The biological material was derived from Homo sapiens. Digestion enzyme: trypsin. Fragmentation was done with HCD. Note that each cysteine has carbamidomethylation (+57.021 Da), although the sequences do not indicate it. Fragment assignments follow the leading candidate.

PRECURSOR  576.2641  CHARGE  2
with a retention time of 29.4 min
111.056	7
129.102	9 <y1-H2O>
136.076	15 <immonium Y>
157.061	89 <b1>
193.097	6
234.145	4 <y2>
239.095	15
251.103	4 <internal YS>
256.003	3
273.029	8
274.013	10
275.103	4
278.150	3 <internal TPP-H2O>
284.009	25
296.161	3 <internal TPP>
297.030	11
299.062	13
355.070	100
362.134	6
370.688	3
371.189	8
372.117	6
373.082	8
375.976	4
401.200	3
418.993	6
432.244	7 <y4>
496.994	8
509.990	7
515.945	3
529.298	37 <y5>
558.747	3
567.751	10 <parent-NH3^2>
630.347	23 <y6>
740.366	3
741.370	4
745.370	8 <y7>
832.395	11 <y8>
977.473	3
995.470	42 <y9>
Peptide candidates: {"(+42.01)-NYSDTPPTSK": "confident, 99%"}
Modifications: acetylation on the N-terminus
Monoisotopic mass: 1150.5142 Da
Matched intensity: 49%
Species: Homo sapiens
Neutral mass: 1150.514 Da
Order not shown by the fragments: P7-T8, S9-K10